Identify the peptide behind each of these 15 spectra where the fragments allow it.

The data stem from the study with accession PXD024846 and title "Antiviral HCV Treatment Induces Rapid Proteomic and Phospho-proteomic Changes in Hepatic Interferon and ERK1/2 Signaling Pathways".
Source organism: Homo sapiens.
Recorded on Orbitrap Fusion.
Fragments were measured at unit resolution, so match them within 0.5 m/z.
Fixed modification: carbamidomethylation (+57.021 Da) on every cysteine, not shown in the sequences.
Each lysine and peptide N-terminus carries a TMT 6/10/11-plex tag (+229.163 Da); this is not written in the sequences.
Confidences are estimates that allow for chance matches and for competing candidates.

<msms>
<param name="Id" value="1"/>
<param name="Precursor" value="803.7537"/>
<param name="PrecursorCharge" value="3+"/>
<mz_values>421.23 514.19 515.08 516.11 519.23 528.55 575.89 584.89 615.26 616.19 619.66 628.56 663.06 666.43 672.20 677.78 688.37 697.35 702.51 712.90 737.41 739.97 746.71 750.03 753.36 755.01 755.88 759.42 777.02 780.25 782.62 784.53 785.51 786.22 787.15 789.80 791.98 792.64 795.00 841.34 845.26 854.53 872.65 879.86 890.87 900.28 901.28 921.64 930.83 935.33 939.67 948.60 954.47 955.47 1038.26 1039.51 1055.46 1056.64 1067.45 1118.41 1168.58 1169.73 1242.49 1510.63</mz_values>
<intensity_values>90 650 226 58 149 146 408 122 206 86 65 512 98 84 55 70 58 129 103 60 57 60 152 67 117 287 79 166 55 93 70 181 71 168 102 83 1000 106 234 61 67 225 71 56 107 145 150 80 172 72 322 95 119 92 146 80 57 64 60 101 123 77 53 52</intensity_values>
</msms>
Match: TAPTALGITLSSS[+79.9663]PTSTPELR - probable; alternatively TAPTALGITLSS[+79.9663]SPTSTPELR - outside chance
Matched intensity: 52% | Backbone bonds with an ion: 11 of 20 | Order not fixed by the main ion series: T1-G7, P14-T15, P18-L20
Fragment annotation (first sequence):
m/z 514.19: y4
m/z 615.26: y5
m/z 900.28: y8
m/z 1067.45: y9
m/z 677.78: y12(2+)
m/z 841.34: b7
m/z 421.23: b7(2+)
m/z 954.47: b8
m/z 1055.46: b9
m/z 1168.58: b10
m/z 584.89: b10(2+)
m/z 628.56: b11(2+)
m/z 854.53: b15(2+)
m/z 948.60: b17(2+)
m/z 1118.41: b20(2+)
m/z 786.22: y7-NH3
m/z 575.89: b10-H2O(2+)
m/z 663.06: b12-H2O(2+)
m/z 755.01: b14-H3PO4(2+)
m/z 795.00: b14-H2O(2+)
m/z 845.26: b15-H2O(2+)
m/z 939.67: b17-H2O(2+)
m/z 515.08: y4 13C
m/z 616.19: y5 13C
m/z 787.15: y7-NH3 13C
m/z 955.47: b8 13C
m/z 1169.73: b10 13C

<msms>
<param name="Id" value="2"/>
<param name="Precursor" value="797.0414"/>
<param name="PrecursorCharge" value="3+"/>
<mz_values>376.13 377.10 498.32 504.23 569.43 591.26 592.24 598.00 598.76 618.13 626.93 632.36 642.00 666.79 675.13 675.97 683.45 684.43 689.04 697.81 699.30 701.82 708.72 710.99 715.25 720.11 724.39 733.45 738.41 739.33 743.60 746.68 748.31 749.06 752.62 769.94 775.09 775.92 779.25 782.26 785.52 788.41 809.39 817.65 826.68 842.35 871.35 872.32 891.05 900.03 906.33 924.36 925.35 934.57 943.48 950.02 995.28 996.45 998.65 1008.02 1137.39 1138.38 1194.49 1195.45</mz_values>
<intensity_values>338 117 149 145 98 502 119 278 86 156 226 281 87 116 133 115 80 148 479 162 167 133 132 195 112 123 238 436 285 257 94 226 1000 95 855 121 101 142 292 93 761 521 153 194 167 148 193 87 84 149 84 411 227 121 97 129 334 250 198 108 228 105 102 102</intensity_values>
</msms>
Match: EANNGSS[+79.9663]PAGSLADAM[+15.9949]SQK - favoured; alternatively EANNGS[+79.9663]SPAGSLADAM[+15.9949]SQK - outside chance
Fragment annotation (first sequence):
m/z 376.13: y1
m/z 504.23: y2
m/z 591.26: y3
m/z 738.41: y4
m/z 809.39: y5
m/z 924.36: y6
m/z 995.28: y7
m/z 498.32: y7(2+)
m/z 626.93: y10(2+)
m/z 710.99: y12(2+)
m/z 715.25: b5
m/z 1137.39: b9
m/z 569.43: b9(2+)
m/z 1194.49: b10
m/z 697.81: b12(2+)
m/z 733.45: b13(2+)
m/z 900.03: b16(2+)
m/z 943.48: b17(2+)
m/z 906.33: y6-H2O
m/z 871.35: b7-H3PO4
m/z 632.36: b11-H2O(2+)
m/z 689.04: b12-H2O(2+)
m/z 684.43: b13-H3PO4(2+)
m/z 724.39: b13-H2O(2+)
m/z 377.10: y1 13C
m/z 872.32: b7-H3PO4 13C
m/z 925.35: y6 13C
m/z 996.45: y7 13C
m/z 1138.38: b9 13C

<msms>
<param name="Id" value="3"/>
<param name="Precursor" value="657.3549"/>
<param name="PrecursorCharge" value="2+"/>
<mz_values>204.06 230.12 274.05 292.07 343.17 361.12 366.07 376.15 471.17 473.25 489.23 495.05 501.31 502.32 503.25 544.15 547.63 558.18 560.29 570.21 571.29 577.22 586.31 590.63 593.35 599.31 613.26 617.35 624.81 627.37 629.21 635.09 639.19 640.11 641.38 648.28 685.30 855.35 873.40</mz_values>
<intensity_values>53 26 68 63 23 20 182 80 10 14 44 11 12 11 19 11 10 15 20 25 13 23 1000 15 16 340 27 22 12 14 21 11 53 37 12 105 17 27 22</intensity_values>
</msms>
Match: no peptide assigned

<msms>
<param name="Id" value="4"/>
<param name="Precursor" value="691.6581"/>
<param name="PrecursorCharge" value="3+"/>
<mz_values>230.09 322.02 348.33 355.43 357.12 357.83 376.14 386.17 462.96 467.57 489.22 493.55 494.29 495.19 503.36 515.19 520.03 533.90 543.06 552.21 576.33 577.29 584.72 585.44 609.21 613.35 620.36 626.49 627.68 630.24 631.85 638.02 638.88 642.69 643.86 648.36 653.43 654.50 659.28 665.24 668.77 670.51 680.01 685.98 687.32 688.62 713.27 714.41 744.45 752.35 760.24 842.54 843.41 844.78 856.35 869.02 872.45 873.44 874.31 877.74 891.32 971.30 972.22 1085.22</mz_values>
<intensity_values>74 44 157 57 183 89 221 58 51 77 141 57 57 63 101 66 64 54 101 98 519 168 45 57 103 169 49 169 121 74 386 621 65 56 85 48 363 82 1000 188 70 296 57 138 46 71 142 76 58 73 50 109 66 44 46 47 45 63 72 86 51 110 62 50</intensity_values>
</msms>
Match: ESS[+79.9663]DENLM[+15.9949]EHSLK - uncertain; alternatively ES[+79.9663]SDENLM[+15.9949]EHSLK - uncertain
Fragment annotation (first sequence):
m/z 376.14: y1
m/z 489.22: y2
m/z 576.33: y3
m/z 713.27: y4
m/z 357.12: y4(2+)
m/z 842.54: y5
m/z 495.19: y6(2+)
m/z 552.21: y7(2+)
m/z 609.21: y8(2+)
m/z 613.35: b3
m/z 971.30: b6
m/z 515.19: b3-H3PO4
m/z 630.24: b4-H3PO4
m/z 873.44: b6-H3PO4
m/z 631.85: b9-H3PO4(2+)
m/z 659.28: p-H3PO4(3+)
m/z 685.98: p-H2O(3+)
m/z 577.29: y3 13C
m/z 714.41: y4 13C
m/z 843.41: y5 13C
m/z 972.22: b6 13C

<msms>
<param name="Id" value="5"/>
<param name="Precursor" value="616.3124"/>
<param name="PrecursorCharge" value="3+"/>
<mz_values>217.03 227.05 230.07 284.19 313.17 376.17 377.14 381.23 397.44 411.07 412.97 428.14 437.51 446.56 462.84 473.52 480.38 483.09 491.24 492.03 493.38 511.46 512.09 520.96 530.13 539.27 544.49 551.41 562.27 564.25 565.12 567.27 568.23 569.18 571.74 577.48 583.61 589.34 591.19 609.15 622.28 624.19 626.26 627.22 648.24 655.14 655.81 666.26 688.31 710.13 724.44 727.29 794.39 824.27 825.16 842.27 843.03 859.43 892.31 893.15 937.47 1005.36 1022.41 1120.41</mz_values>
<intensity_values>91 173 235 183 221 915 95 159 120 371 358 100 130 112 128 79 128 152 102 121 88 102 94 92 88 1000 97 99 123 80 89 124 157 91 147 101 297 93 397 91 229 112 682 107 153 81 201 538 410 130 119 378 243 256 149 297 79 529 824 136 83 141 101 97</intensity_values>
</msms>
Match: T[+79.9663]PTGPELDTSYK - probable
Matched intensity: 52% | Backbone bonds with an ion: 9 of 11 | Order not fixed by the main ion series: P2-T3, P5-E6
Fragment annotation:
m/z 376.17: y1
m/z 539.27: y2
m/z 626.26: y3
m/z 727.29: y4
m/z 842.27: y5
m/z 411.07: b1
m/z 609.15: b3
m/z 666.26: b4
m/z 892.31: b6
m/z 446.56: b6(2+)
m/z 1005.36: b7
m/z 1120.41: b8
m/z 568.23: b4-H3PO4
m/z 648.24: b4-H2O
m/z 1022.41: b8-H3PO4
m/z 562.27: b9-H3PO4(2+)
m/z 591.19: y8(2+) or b3-H2O
m/z 583.61: p-H3PO4(3+)
m/z 377.14: y1 13C
m/z 627.22: y3 13C
m/z 893.15: b6 13C

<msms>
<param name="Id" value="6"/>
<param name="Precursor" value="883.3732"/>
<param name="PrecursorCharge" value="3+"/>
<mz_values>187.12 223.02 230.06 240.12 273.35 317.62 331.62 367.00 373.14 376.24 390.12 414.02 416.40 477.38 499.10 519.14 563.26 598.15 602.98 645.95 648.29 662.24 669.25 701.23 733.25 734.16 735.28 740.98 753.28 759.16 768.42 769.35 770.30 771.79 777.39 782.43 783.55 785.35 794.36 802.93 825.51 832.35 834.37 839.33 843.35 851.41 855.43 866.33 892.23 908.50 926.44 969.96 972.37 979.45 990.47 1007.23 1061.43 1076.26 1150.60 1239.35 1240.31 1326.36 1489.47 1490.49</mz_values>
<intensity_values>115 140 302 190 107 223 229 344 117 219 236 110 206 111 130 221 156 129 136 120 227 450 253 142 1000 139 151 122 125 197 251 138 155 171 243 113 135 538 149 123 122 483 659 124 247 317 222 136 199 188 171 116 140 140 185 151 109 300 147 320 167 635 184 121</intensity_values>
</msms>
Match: M[+15.9949]WVAVASAYSYS[+79.9663]DDEEETNR - probable; alternatively M[+15.9949]WVAVASAYS[+79.9663]YSDDEEETNR - outside chance
Matched intensity: 45% | Backbone bonds with an ion: 13 of 19 | Order not fixed by the main ion series: M1-W2, A6-S7, Y9-S10, Y11-S12, T18-R20
Fragment annotation (first sequence):
m/z 390.12: y3
m/z 519.14: y4
m/z 648.29: y5
m/z 777.39: y6
m/z 892.23: y7
m/z 1007.23: y8
m/z 669.25: y10(2+)
m/z 794.36: y12(2+)
m/z 563.26: b2
m/z 662.24: b3
m/z 733.25: b4
m/z 367.00: b4(2+)
m/z 832.35: b5
m/z 990.47: b7
m/z 1061.43: b8
m/z 1076.26: y9-H3PO4
m/z 1239.35: y10-H3PO4
m/z 1489.47: y12-H3PO4
m/z 785.35: y12-H2O(2+)
m/z 972.37: b7-H2O
m/z 734.16: b4 13C
m/z 1240.31: y10-H3PO4 13C
m/z 1490.49: y12-H3PO4 13C

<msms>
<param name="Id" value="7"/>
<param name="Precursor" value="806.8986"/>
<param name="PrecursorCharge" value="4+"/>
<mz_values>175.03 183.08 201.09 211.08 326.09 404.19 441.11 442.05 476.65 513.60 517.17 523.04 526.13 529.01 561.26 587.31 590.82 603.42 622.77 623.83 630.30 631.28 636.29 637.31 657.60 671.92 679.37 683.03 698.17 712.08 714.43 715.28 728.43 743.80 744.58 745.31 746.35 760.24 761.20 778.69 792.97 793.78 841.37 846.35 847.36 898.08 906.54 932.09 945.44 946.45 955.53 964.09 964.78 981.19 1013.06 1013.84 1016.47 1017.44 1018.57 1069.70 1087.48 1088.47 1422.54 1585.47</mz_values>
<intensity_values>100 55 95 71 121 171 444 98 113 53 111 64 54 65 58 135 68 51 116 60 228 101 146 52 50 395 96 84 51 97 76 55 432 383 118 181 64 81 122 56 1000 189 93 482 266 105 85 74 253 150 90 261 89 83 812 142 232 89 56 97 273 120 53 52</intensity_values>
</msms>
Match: QGS[+79.9663]LYHEM[+15.9949]AIEPLDDIAAVTDILTQR - secure
Matched intensity: 71% | Backbone bonds with an ion: 16 of 25 | Order not fixed by the main ion series: Q1-M8, P12-L13, T24-Q25
Fragment annotation:
m/z 175.03: y1
m/z 404.19: y3
m/z 517.17: y4
m/z 630.30: y5
m/z 745.31: y6
m/z 846.35: y7
m/z 945.44: y8
m/z 1016.47: y9
m/z 1087.48: y10
m/z 636.29: b8(2+)
m/z 671.92: b9(2+)
m/z 728.43: b10(2+)
m/z 792.97: b11(2+)
m/z 898.08: b13(2+)
m/z 955.53: b14(2+)
m/z 1013.06: b15(2+)
m/z 1069.70: b16(2+)
m/z 760.24: b5-H3PO4
m/z 513.60: b7-H3PO4(2+)
m/z 587.31: b8-H3PO4(2+)
m/z 622.77: b9-H3PO4(2+)
m/z 679.37: b10-H3PO4(2+)
m/z 743.80: b11-H3PO4(2+)
m/z 906.54: b14-H3PO4(2+)
m/z 964.09: b15-H3PO4(2+)
m/z 841.37: b12(2+) or b5-NH3
m/z 631.28: y5 13C
m/z 746.35: y6 13C
m/z 847.36: y7 13C
m/z 946.45: y8 13C
m/z 1017.44: y9 13C
m/z 1088.47: y10 13C

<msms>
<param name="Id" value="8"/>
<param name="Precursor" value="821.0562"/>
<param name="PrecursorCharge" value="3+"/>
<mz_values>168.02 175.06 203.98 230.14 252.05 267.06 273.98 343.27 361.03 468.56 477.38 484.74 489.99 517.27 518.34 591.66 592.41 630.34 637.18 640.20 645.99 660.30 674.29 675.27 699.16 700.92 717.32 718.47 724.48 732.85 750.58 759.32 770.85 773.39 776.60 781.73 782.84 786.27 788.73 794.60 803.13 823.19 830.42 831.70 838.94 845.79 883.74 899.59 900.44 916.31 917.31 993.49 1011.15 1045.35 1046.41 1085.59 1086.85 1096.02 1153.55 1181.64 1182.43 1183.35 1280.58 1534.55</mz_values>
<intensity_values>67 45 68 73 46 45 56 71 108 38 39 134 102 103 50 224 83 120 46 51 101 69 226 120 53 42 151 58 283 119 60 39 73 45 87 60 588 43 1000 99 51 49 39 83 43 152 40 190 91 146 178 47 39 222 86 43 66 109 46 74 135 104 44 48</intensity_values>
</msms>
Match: LSSLSLS[+79.9663]PANHENQPSEGER - probable
Matched intensity: 59% | Backbone bonds with an ion: 13 of 19 | Order not fixed by the main ion series: P8-N10, N13-Q14, P15-S16, G18-E19
Fragment annotation:
m/z 175.06: y1
m/z 361.03: y3
m/z 489.99: y4
m/z 674.29: y6
m/z 916.31: y8
m/z 1045.35: y9
m/z 1182.43: y10
m/z 591.66: y10(2+)
m/z 732.85: y13(2+)
m/z 343.27: b1
m/z 517.27: b3
m/z 630.34: b4
m/z 717.32: b5
m/z 830.42: b6
m/z 773.39: b12(2+)
m/z 1011.15: y19-H3PO4(2+)
m/z 899.59: b7-H3PO4
m/z 1181.64: b10-H3PO4
m/z 660.30: b11-H3PO4(2+)
m/z 724.48: b12-H3PO4(2+)
m/z 845.79: b14-H3PO4(2+)
m/z 788.73: p-H3PO4(3+)
m/z 675.27: y6 13C
m/z 718.47: b5 13C
m/z 900.44: b7-H3PO4 13C
m/z 1046.41: y9 13C
m/z 1183.35: y10 13C

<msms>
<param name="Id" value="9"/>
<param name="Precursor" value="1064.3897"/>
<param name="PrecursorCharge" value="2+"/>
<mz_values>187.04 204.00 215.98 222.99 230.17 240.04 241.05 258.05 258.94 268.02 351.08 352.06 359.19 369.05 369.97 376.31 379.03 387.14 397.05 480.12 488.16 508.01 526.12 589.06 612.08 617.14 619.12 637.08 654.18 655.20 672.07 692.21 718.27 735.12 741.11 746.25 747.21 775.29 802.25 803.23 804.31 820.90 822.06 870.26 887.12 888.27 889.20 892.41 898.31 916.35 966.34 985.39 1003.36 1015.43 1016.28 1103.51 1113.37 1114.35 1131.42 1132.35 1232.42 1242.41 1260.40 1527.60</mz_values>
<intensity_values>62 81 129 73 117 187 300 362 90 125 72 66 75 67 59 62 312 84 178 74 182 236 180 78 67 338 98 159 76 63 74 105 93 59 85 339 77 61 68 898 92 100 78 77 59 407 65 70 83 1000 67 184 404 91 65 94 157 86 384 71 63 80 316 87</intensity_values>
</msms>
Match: EEEEGISQES[+79.9663]S[+79.9663]EEEQ - probable
Matched intensity: 59% | Backbone bonds with an ion: 9 of 14 | Order not fixed by the main ion series: S10-Q15
Fragment annotation:
m/z 359.19: b1
m/z 488.16: b2
m/z 617.14: b3
m/z 746.25: b4
m/z 803.23: b5
m/z 916.35: b6
m/z 1003.36: b7
m/z 1131.42: b8
m/z 1260.40: b9
m/z 258.05: y2-H2O
m/z 387.14: y3-H2O
m/z 898.31: b6-H2O
m/z 985.39: b7-H2O
m/z 1113.37: b8-H2O
m/z 1242.41: b9-H2O
m/z 589.06: a3
m/z 718.27: a4
m/z 775.29: a5
m/z 888.27: a6
m/z 1232.42: a9
m/z 1015.43: p-H3PO4(2+)
m/z 747.21: b4 13C
m/z 804.31: b5 13C
m/z 1132.35: b8 13C

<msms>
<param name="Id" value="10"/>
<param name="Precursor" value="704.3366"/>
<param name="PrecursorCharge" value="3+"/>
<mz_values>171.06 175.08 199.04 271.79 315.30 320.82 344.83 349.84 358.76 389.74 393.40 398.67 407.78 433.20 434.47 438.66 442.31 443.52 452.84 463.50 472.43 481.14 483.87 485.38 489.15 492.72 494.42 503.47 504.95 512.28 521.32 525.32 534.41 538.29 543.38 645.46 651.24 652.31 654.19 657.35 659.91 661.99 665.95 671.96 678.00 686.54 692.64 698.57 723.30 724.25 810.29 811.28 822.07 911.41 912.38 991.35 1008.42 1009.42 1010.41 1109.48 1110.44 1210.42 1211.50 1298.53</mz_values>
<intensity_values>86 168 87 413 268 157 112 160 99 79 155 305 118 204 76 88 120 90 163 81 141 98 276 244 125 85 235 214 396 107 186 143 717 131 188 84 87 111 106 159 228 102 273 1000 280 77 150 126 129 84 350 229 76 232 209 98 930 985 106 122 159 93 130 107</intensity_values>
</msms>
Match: RSS[+79.9663]SSSTTPTSANSLYR - favoured; alternatively RS[+79.9663]SSSSTTPTSANSLYR - outside chance; alternatively RSSS[+79.9663]SSTTPTSANSLYR - outside chance
Fragment annotation (first sequence):
m/z 175.08: y1
m/z 538.29: y4
m/z 652.31: y5
m/z 723.30: y6
m/z 810.29: y7
m/z 911.41: y8
m/z 1008.42: y9
m/z 504.95: y9(2+)
m/z 1109.48: y10
m/z 1210.42: y11
m/z 692.64: y13(2+)
m/z 320.82: b3(2+)
m/z 407.78: b5(2+)
m/z 651.24: b10(2+)
m/z 433.20: y3-H2O
m/z 271.79: b3-H3PO4(2+)
m/z 315.30: b4-H3PO4(2+)
m/z 358.76: b5-H3PO4(2+)
m/z 452.84: b7-H3PO4(2+)
m/z 503.47: b8-H3PO4(2+)
m/z 543.38: b8-H2O(2+)
m/z 822.07: b14-H2O(2+)
m/z 671.96: p-H3PO4(3+)
m/z 698.57: p-H2O(3+)
m/z 811.28: y7 13C

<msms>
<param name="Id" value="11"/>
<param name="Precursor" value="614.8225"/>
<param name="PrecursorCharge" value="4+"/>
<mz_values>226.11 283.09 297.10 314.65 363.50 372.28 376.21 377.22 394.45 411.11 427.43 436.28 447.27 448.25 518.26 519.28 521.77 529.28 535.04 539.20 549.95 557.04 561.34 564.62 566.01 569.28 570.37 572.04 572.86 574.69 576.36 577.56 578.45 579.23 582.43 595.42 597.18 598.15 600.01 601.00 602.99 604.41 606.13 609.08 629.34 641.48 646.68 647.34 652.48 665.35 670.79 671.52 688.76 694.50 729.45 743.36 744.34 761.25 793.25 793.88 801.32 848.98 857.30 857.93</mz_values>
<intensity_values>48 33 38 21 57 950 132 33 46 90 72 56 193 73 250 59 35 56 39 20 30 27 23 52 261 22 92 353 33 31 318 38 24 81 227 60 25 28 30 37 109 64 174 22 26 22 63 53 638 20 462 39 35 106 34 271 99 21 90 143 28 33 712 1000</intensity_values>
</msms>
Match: SS[+79.9663]PSARPPDVPGQQPQAAK - favoured; alternatively SSPS[+79.9663]ARPPDVPGQQPQAAK - outside chance; alternatively S[+79.9663]SPSARPPDVPGQQPQAAK - outside chance
Fragment annotation (first sequence):
m/z 376.21: y1
m/z 447.27: y2
m/z 518.26: y3
m/z 743.36: y5
m/z 372.28: y5(2+)
m/z 602.99: b9(2+)
m/z 652.48: b10(2+)
m/z 793.88: b13(2+)
m/z 857.30: b14(2+)
m/z 570.37: b4-H3PO4
m/z 377.22: y1 13C
m/z 448.25: y2 13C
m/z 519.28: y3 13C

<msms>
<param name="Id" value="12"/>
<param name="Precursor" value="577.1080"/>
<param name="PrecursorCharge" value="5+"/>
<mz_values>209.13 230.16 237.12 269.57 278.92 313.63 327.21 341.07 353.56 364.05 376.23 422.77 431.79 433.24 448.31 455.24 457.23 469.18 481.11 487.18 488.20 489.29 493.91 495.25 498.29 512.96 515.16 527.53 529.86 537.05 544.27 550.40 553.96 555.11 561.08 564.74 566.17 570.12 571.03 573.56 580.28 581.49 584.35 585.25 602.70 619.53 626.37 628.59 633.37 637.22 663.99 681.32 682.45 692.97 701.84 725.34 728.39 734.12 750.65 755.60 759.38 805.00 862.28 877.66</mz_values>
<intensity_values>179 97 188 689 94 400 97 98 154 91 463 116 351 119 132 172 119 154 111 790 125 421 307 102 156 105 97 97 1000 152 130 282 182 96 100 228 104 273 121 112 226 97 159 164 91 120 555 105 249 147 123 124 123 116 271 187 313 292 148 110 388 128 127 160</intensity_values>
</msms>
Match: SS[+79.9663]TPPLHVHVDENTPVHVHIK - uncertain; alternatively SST[+79.9663]PPLHVHVDENTPVHVHIK - outside chance; alternatively S[+79.9663]STPPLHVHVDENTPVHVHIK - outside chance
Fragment annotation (first sequence):
m/z 376.23: y1
m/z 489.29: y2
m/z 626.37: y3
m/z 313.63: y3(2+)
m/z 725.34: y4
m/z 431.79: y5(2+)
m/z 529.86: y7(2+)
m/z 759.38: y11(2+)
m/z 877.66: y13(2+)
m/z 585.25: b3
m/z 515.16: b7(2+)
m/z 564.74: b8(2+)
m/z 633.37: b9(2+)
m/z 493.91: b11(3+)
m/z 805.00: b12(2+)
m/z 487.18: b3-H3PO4
m/z 681.32: b5-H3PO4
m/z 584.35: b9-H3PO4(2+) or b4-H3PO4
m/z 701.84: y10(2+) or y16(3+)
m/z 488.20: b3-H3PO4 13C

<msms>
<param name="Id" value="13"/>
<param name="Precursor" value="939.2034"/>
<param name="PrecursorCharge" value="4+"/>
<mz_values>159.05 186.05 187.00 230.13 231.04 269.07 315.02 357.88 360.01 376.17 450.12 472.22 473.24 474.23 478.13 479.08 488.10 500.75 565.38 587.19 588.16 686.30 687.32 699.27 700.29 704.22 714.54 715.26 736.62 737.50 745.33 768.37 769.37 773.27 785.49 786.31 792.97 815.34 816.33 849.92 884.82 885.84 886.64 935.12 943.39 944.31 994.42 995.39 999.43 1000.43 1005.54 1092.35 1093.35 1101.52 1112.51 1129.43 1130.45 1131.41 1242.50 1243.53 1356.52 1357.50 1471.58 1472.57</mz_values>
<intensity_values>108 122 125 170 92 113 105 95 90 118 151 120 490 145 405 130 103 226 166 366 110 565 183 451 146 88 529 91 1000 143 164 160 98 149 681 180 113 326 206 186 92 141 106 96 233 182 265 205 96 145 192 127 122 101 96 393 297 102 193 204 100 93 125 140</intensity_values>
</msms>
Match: EEVVEQGELNATEEVWIPGEGHPES[+79.9663]PEPK - secure
Matched intensity: 61% | Backbone bonds with an ion: 16 of 28 | Order not fixed by the main ion series: E1-E2, Q6-G7, T12-I17, G19-H22, E24-S25, P26-E27
Fragment annotation:
m/z 376.17: y1
m/z 473.24: y2
m/z 699.27: y4
m/z 995.39: y6
m/z 1092.35: y7
m/z 1472.57: y11
m/z 785.49: y12(2+)
m/z 488.10: b2
m/z 587.19: b3
m/z 686.30: b4
m/z 815.34: b5
m/z 1000.43: b7
m/z 1129.43: b8
m/z 565.38: b8(2+)
m/z 1242.50: b9
m/z 1356.52: b10
m/z 714.54: b11(2+)
m/z 768.37: y5-H3PO4
m/z 994.42: y7-H3PO4
m/z 1471.58: y12-H3PO4
m/z 792.97: y13-H3PO4(2+)
m/z 885.84: y14-H3PO4(2+)
m/z 1112.51: b8-NH3
m/z 884.82: b14-H2O(2+)
m/z 1101.52: a8
m/z 943.39: b6 or b15(2+)
m/z 159.05: imm. W
m/z 474.23: y2 13C
m/z 588.16: b3 13C
m/z 687.32: b4 13C
m/z 700.29: y4 13C
m/z 769.37: y5-H3PO4 13C
m/z 816.33: b5 13C
m/z 1130.45: b8 13C
m/z 1357.50: b10 13C

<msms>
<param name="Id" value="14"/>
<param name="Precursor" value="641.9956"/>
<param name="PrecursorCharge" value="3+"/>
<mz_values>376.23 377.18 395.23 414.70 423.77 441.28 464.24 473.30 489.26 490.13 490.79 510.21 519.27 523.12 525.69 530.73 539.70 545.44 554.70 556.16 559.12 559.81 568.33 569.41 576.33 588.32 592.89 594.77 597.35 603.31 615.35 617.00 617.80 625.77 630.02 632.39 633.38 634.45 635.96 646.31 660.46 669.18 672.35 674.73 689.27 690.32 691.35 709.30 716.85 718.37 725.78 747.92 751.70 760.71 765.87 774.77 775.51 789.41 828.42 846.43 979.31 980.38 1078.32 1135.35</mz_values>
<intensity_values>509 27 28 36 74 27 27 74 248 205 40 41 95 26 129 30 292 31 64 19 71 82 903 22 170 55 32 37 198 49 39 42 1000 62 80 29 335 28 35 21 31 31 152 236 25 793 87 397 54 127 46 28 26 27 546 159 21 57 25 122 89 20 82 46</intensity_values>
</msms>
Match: HS[+79.9663]SWGDVGVGGSLK - uncertain; alternatively HSS[+79.9663]WGDVGVGGSLK - uncertain
Fragment annotation (first sequence):
m/z 376.23: y1
m/z 489.26: y2
m/z 576.33: y3
m/z 633.38: y4
m/z 690.32: y5
m/z 789.41: y6
m/z 846.43: y7
m/z 473.30: y8(2+)
m/z 979.31: b6
m/z 1078.32: b7
m/z 539.70: b7(2+)
m/z 1135.35: b8
m/z 568.33: b8(2+)
m/z 617.80: b9(2+)
m/z 646.31: b10(2+)
m/z 674.73: b11(2+)
m/z 718.37: b12(2+)
m/z 774.77: b13(2+)
m/z 615.35: y4-H2O
m/z 672.35: y5-H2O
m/z 828.42: y7-H2O
m/z 523.12: b3-H3PO4
m/z 709.30: b4-H3PO4
m/z 441.28: b6-H3PO4(2+)
m/z 980.38: b7-H3PO4
m/z 490.79: b7-H3PO4(2+)
m/z 519.27: b8-H3PO4(2+)
m/z 597.35: b10-H3PO4(2+)
m/z 625.77: b11-H3PO4(2+)
m/z 669.18: b12-H3PO4(2+)
m/z 725.78: b13-H3PO4(2+)
m/z 765.87: b13-H2O(2+)
m/z 377.18: y1 13C
m/z 634.45: y4 13C
m/z 691.35: y5 13C

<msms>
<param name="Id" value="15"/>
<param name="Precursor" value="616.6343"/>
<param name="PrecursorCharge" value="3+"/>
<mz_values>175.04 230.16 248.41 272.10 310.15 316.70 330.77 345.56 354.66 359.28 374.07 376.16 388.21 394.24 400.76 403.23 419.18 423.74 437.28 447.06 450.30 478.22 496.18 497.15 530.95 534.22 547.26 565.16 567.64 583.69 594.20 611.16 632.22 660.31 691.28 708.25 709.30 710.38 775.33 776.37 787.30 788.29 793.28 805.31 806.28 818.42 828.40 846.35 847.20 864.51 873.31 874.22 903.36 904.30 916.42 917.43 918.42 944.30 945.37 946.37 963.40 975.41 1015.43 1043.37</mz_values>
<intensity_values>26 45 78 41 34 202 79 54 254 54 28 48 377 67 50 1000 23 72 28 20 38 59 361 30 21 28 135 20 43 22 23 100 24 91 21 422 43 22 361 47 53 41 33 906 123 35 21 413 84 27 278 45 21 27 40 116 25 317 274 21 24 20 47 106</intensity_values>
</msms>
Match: TFS[+79.9663]LDAVPPDHSPR - probable; alternatively T[+79.9663]FSLDAVPPDHSPR - outside chance
Matched intensity: 71% | Backbone bonds with an ion: 8 of 13 | Order not fixed by the main ion series: T1-D5, H11-S12
Fragment annotation (first sequence):
m/z 175.04: y1
m/z 272.10: y2
m/z 496.18: y4
m/z 611.16: y5
m/z 708.25: y6
m/z 354.66: y6(2+)
m/z 805.31: y7
m/z 403.23: y7(2+)
m/z 904.30: y8
m/z 975.41: y9
m/z 873.31: b5
m/z 944.30: b6
m/z 1043.37: b7
m/z 594.20: y5-NH3
m/z 691.28: y6-NH3
m/z 787.30: y7-H2O
m/z 547.26: b3-H3PO4
m/z 660.31: b4-H3PO4
m/z 775.33: b5-H3PO4
m/z 846.35: b6-H3PO4
m/z 450.30: a2
m/z 497.15: y4 13C
m/z 709.30: y6 13C
m/z 776.37: b5-H3PO4 13C
m/z 806.28: y7 13C
m/z 847.20: b6-H3PO4 13C
m/z 874.22: b5 13C